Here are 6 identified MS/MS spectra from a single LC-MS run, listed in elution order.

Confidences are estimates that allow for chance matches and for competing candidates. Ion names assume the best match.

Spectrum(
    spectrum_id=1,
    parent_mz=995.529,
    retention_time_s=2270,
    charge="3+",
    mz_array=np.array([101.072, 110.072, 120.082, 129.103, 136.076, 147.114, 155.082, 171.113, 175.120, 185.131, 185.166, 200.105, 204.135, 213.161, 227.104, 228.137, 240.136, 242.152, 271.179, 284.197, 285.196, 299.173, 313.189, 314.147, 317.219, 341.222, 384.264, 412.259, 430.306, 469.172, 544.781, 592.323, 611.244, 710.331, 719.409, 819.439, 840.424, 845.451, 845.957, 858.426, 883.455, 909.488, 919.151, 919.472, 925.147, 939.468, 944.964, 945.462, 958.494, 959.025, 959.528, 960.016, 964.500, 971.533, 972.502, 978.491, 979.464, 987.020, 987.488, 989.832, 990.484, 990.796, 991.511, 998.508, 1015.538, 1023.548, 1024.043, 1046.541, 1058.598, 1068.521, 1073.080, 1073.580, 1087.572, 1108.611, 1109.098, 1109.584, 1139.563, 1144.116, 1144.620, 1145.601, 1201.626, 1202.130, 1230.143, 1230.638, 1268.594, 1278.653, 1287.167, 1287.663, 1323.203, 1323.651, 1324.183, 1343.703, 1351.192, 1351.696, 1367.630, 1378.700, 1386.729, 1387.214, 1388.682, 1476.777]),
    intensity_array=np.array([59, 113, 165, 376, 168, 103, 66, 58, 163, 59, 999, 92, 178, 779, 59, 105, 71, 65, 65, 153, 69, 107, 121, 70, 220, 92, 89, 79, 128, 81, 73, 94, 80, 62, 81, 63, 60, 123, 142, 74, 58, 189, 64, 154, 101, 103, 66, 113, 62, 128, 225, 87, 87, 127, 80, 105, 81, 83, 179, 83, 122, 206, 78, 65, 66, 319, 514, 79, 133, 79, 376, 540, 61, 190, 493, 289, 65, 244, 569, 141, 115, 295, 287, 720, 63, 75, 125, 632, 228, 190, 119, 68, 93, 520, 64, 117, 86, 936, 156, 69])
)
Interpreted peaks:
mz,ion
147.114,y1 +K
204.135,y2 +G
317.219,y3 +L
430.306,y4 +I
719.409,y7 +SAM
1058.598,y10 +PEI
1476.777,y14
845.451,y16²⁺ +GR
909.488,y17²⁺ +Q
959.025,y18²⁺ +V
1023.548,y19²⁺ +E
1073.080,y20²⁺ +V
1108.611,y21²⁺ +A
1144.116,y22²⁺ +A
1201.626,y23²⁺ +D
1230.143,y24²⁺ +G
1287.167,y25²⁺ +N
1351.192,y27²⁺ +GA
1386.729,y28²⁺ +A
213.161,b2 +IV
284.197,b3 +A
341.222,b4 +G
412.259,b5 +A
840.424,b10
1068.521,b12 +VE
129.103,y1-H2O
1278.653,b14-NH3
919.472,b19-H2O²⁺
185.166,a2
384.264,a5
200.105,internal-AGA
228.137,internal-VAG
242.152,internal-AAV
299.173,internal-VAGA
314.147,internal-AGAN
101.072,immonium Q
136.076,immonium Y
845.957,y16²⁺+i
959.528,y18²⁺+i
1024.043,y19²⁺+i
1073.580,y20²⁺+i
1144.620,y22²⁺+i
1202.130,y23²⁺+i
1230.638,y24²⁺+i
Putative peptide: IVAGANGDAAVEVQGRPYSAPEISAMILGK - secure
Order taken from the database: I1-V2, G15-R16, P17-A20, P21-I23, S24-M26

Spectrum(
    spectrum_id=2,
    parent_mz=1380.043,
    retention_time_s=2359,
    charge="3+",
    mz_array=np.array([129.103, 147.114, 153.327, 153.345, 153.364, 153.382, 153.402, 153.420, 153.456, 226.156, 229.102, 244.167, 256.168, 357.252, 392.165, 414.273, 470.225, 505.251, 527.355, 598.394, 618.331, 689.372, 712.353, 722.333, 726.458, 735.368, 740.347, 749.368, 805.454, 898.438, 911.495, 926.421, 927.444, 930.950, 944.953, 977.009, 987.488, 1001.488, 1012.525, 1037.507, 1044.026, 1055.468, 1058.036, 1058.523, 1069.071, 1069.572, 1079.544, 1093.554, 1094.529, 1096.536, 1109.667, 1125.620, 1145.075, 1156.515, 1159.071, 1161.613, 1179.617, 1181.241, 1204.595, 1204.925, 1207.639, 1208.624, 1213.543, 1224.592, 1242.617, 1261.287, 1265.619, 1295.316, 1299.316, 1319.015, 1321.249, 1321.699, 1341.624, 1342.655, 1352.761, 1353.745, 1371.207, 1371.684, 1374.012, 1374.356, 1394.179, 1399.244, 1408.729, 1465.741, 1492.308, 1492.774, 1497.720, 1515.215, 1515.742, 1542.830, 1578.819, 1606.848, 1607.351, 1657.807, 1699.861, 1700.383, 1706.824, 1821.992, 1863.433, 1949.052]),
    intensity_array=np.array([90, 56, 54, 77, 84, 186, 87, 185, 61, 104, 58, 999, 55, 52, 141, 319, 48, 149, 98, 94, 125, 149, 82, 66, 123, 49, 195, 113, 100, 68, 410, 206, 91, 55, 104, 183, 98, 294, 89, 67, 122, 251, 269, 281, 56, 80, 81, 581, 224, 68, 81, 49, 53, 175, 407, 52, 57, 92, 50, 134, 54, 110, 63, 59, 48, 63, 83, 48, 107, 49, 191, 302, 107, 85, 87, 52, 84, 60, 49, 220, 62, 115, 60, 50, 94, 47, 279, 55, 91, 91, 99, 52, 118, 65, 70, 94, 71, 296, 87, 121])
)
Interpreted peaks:
mz,ion
147.114,y1 +K
244.167,y2 +P
357.252,y3 +I
414.273,y4 +G
527.355,y5 +I
598.394,y6 +A
726.458,y7 +Q
1109.667,y11
1352.761,y13 +NE
805.454,y15²⁺ +EK
1821.992,y17 +PD
911.495,y17²⁺
977.009,y18²⁺ +M
1012.525,y19²⁺ +A
1069.071,y20²⁺ +L
1125.620,y21²⁺ +L
1399.244,y26²⁺
1606.848,y30²⁺
1699.861,y31²⁺ +W
256.168,b3 +LAA
740.347,b7
926.421,b8 +W
1055.468,b9 +E
1156.515,b10 +T
1213.543,b11 +G
1341.624,b12 +K
1497.720,b14 +GV
749.368,b14²⁺
944.953,b17²⁺ +PMY
1001.488,b18²⁺ +L
1058.036,b19²⁺ +L
1093.554,b20²⁺ +A
1159.071,b21²⁺ +M
1515.215,b27²⁺
1706.824,b31²⁺
129.103,y1-H2O
226.156,y2-H2O
722.333,b7-H2O
712.353,a7
1374.012,parent-H2O³⁺
1374.356,parent-NH3³⁺
229.102,internal-PM
392.165,internal-PMY
470.225,internal-PDEK
505.251,internal-PMYL
689.372,internal-PMYLLA
1069.572,y20²⁺+i
1607.351,y30²⁺+i
Putative peptide: LAAMESHWETGKGVPMYLLAMPDEKNEGNLVQAIGIPK - secure
Order taken from the database: L1-A3, M4-H7, G13-V14, P15-Y17, P22-D23, E24-K25, N26-E27, G28-V31

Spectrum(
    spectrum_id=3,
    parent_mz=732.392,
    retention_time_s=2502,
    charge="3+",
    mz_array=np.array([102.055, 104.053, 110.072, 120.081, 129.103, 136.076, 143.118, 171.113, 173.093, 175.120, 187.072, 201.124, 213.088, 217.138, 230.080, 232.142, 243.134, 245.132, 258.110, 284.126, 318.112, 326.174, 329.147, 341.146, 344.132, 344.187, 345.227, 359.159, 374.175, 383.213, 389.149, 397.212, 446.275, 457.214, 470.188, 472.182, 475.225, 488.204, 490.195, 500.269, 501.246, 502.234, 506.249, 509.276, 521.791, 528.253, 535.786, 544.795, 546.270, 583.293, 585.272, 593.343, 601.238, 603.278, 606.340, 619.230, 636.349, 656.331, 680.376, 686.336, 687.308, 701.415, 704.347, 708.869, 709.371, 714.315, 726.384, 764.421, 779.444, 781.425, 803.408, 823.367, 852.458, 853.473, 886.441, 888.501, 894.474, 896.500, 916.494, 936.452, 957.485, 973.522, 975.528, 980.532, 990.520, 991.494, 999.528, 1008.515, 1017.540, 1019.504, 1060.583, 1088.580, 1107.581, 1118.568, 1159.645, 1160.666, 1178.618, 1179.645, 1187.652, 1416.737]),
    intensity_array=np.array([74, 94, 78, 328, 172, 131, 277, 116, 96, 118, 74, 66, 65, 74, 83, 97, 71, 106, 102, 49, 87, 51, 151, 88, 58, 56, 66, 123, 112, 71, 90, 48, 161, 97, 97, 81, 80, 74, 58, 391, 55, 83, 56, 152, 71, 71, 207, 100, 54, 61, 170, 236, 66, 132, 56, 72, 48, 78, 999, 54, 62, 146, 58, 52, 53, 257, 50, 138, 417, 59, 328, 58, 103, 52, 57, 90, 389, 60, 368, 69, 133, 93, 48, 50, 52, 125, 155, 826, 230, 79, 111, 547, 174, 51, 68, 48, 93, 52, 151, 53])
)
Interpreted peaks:
mz,ion
175.120,y1 +R
232.142,y2 +G
345.227,y3 +L
446.275,y4 +T
593.343,y5 +F
680.376,y6 +S
779.444,y7 +V
894.474,y8 +D
1008.515,y9 +N
1107.581,y10 +V
1178.618,y11 +A
803.408,b7
916.494,b8 +L
1017.540,b9 +T
509.276,b9²⁺
1088.580,b10 +A
544.795,b10²⁺
1187.652,b11 +V
708.869,b13²⁺ +ND
991.494,y9-NH3
999.528,b9-H2O
500.269,b9-H2O²⁺
535.786,b10-H2O²⁺
888.501,a8
1060.583,a10
726.384,parent-H2O³⁺
143.118,internal-AV-CO
171.113,internal-AV
173.093,internal-TA
230.080,internal-ND
329.147,internal-VND
102.055,immonium E
120.081,immonium F
709.371,b13²⁺+i
Putative peptide: FALRDEALTAVNDVSFTLGR - secure
Order taken from the database: F1-A7

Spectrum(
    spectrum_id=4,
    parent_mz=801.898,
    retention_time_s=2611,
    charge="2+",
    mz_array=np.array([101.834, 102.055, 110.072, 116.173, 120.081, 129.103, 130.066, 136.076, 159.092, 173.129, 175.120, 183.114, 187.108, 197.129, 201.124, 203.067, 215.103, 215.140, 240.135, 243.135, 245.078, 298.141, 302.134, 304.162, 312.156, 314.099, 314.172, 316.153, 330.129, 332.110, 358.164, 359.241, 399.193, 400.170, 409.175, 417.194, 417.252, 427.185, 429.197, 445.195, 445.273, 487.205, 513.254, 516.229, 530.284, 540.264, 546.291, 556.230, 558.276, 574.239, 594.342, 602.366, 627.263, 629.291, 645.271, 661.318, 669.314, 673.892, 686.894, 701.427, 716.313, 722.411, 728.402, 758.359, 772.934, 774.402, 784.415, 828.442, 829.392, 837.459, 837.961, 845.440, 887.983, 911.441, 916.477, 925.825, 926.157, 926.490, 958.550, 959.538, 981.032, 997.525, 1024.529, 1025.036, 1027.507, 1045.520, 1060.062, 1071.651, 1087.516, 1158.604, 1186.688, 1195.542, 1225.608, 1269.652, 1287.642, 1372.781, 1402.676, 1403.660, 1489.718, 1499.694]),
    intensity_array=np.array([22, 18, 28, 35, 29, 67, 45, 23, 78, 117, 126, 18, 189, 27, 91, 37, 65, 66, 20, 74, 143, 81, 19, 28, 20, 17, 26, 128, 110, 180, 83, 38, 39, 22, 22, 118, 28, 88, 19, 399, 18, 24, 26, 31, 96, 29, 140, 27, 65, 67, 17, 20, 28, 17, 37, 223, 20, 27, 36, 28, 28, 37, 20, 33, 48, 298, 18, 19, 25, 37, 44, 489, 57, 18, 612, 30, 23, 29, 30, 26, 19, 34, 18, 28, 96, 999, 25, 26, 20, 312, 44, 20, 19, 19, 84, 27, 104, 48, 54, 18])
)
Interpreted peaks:
mz,ion
175.120,y1 +R
304.162,y2 +E
417.252,y3 +L
546.291,y4 +E
661.318,y5 +D
774.402,y6 +L
845.440,y7 +A
916.477,y8 +A
1045.520,y9 +E
1158.604,y10 +I
1287.642,y11 +E
1402.676,y12 +D
1489.718,y13 +S
201.124,b2 +LS
316.153,b3 +D
445.195,b4 +E
558.276,b5 +I
758.359,b7 +EA
829.392,b8 +A
1027.507,y9-H2O
183.114,b2-H2O
298.141,b3-H2O
427.185,b4-H2O
540.264,b5-H2O
669.314,b6-H2O
173.129,a2
530.284,a5
203.067,internal-SD
215.140,internal-EI-CO
243.135,internal-EI
245.078,internal-DE
314.099,internal-SDE-H2O
314.172,internal-IEA
332.110,internal-SDE
358.164,internal-DEI
429.197,internal-ALDE
487.205,internal-DEIE
102.055,immonium E
Putative peptide: LSDEIEAALDELER - secure
Order taken from the database: none

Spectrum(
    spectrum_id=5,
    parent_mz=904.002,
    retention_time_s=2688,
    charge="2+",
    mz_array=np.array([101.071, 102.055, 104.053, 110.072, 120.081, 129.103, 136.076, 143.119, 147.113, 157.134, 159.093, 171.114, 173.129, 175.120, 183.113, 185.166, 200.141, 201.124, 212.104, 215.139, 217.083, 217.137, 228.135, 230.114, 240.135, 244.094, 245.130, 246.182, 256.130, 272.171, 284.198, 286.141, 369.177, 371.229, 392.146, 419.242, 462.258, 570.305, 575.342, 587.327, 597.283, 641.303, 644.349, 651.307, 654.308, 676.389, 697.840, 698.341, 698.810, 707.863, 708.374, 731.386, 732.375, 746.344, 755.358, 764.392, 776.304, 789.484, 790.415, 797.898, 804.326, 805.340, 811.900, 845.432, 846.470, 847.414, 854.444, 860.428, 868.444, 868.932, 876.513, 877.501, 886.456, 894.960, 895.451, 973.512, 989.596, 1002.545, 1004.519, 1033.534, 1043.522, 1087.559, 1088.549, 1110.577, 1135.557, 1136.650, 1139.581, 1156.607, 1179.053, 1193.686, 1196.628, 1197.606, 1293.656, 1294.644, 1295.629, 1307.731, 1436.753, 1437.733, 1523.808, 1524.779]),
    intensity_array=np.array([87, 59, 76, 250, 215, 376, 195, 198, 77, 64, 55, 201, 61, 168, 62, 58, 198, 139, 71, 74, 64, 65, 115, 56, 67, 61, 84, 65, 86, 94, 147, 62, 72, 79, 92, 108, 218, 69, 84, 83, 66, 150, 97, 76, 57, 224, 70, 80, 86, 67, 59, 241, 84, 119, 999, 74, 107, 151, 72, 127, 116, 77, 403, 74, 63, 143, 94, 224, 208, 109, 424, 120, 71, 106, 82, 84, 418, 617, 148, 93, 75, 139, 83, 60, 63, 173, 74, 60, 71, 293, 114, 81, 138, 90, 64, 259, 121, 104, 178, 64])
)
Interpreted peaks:
mz,ion
147.113,y1 +K
246.182,y2 +V
462.258,y4 +SE
575.342,y5 +I
676.389,y6 +T
789.484,y7 +L
876.513,y8 +S
989.596,y9 +L
1136.650,y10 +F
1193.686,y11 +G
1307.731,y12 +N
1436.753,y13 +E
1523.808,y14 +S
171.114,b2 +GI
284.198,b3 +L
371.229,b4 +S
129.103,y1-H2O
597.283,b6-NH3
654.308,b7-NH3
143.119,a2
102.055,immonium E
120.081,immonium F
Putative peptide: GILSENGFLSLTISEVK - secure
Order taken from the database: G1-I2, S14-E15

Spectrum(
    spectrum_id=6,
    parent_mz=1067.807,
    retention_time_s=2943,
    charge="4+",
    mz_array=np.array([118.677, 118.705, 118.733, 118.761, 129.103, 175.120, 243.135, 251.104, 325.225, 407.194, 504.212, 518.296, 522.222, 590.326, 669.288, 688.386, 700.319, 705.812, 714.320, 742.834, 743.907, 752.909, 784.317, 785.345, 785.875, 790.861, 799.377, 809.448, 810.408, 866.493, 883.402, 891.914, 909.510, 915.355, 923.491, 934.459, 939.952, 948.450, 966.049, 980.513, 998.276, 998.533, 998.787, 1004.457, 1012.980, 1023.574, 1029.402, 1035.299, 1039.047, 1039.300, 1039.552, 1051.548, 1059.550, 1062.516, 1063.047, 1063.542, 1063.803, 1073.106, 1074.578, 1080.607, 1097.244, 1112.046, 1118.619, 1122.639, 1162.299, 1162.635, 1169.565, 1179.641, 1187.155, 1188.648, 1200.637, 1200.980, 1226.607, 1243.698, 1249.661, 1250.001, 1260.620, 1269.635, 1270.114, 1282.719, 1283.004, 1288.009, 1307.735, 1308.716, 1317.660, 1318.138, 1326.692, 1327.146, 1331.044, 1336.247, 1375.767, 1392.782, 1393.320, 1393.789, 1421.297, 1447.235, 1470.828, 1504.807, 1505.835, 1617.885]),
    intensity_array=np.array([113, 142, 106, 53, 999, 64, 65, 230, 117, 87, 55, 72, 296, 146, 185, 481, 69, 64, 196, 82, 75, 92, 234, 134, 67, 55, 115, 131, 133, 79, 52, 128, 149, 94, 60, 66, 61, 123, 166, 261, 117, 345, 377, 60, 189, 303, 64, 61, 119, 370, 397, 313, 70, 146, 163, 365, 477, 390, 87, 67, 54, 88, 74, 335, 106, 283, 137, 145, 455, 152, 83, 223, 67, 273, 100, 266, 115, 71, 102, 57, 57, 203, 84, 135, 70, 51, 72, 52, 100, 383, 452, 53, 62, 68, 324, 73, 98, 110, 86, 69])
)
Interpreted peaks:
mz,ion
175.120,y1 +R
518.296,y4 +EIT
810.408,y6 +YE
923.491,y7 +L
980.513,y8 +G
1051.548,y9 +A
1179.641,y10 +K
590.326,y10²⁺
1375.767,y12 +PV
688.386,y12²⁺
1504.807,y13 +E
752.909,y13²⁺
1617.885,y14 +L
809.448,y14²⁺
909.510,y16²⁺ +SI
966.049,y17²⁺ +L
1023.574,y18²⁺ +D
1073.106,y19²⁺ +V
1122.639,y20²⁺ +V
1187.155,y21²⁺ +E
1243.698,y22²⁺ +L
1307.735,y23²⁺ +Q
1336.247,y24²⁺ +G
1392.782,y25²⁺ +I
1421.297,y26²⁺ +G
1470.828,y27²⁺ +V
1080.607,y30³⁺ +GNK
1118.619,y31³⁺ +N
1162.299,y32³⁺ +M
1200.637,y33³⁺ +D
1249.661,y34³⁺ +F
1288.009,y35³⁺ +D
1039.047,y37⁴⁺ +YK
407.194,b3 +DYK
522.222,b4 +D
669.288,b5 +F
784.317,b6 +D
915.355,b7 +M
1029.402,b8 +N
714.320,b12²⁺
742.834,b13²⁺ +G
799.377,b14²⁺ +I
891.914,b16²⁺ +GQ
948.450,b17²⁺ +L
1012.980,b18²⁺ +E
1062.516,b19²⁺ +V
1112.046,b20²⁺ +V
1169.565,b21²⁺ +D
1269.635,b23²⁺ +LS
1447.235,b26²⁺ +ILE
1162.635,y10-NH3
743.907,y13-H2O²⁺
504.212,b4-H2O
705.812,b12-NH3²⁺
790.861,b14-NH3²⁺
883.402,b16-NH3²⁺
939.952,b17-NH3²⁺
1004.457,b18-NH3²⁺
1260.620,b23-H2O²⁺
1317.660,b24-NH3²⁺
251.104,a2
1063.542,parent-NH3⁴⁺
243.135,internal-LE
325.225,internal-PVK
1039.300,y37⁴⁺+i
1039.552,y37⁴⁺+2i
1200.980,y33³⁺+i
1250.001,y34³⁺+i
Putative peptide: DYKDFDMNGNKVGIGQLEVVDLSILEPVKAGLYEEITR - secure
Order taken from the database: Y2-K3, G9-K11, P27-V28, Y33-E34, E35-T37

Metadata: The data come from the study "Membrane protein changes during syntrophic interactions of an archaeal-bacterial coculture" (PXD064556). Species in the dataset: Nitratidesulfovibrio vulgaris str. Hildenborough and Methanococcus maripaludis S2. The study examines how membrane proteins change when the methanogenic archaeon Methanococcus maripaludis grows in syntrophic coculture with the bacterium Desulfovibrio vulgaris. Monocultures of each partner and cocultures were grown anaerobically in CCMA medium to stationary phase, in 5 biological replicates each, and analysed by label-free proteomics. Experimental condition: material: whole cells; medium: CCMA medium, anaerobic, 37 °C; time: stationary phase. Digested with trypsin. MS/MS on Orbitrap Exploris 480, fragmentation by HCD.